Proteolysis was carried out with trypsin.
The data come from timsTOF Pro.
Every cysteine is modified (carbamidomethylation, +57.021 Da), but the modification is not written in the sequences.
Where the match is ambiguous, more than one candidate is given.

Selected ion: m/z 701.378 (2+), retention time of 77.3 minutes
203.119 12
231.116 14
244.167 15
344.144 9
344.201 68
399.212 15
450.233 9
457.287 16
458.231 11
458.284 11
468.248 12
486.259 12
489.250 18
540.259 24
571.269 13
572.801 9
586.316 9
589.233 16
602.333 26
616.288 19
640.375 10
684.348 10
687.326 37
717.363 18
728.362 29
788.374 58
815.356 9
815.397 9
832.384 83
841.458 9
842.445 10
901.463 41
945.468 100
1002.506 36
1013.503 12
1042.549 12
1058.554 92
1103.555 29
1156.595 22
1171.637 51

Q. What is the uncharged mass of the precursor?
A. The neutral mass is 1400.741 Da, from (m/z − 1.00728) × 2.

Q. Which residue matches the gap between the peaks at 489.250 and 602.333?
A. The gap comes to 113.083. The residue that fits is leucine or isoleucine (L/I), residue mass 113.084.

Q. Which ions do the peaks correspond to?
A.
* 244.167 = y2
* 489.250 = y4
* 602.333 = y5
* 717.363 = y6
* 832.384 = y7
* 945.468 = y8
* 1058.554 = y9
* 1171.637 = y10
* 586.316 = y10(2+)
* 231.116 = b2
* 344.201 = b3
* 457.287 = b4
* 815.356 = y7-17
* 203.119 = a2
* 344.144 = int(IDD)

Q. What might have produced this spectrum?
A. MVILIDDLNMPK 99%

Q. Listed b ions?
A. b2, b3 and b4.

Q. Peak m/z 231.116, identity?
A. m/z 231.116: b2, the first 2 residues (MV), charge 1+.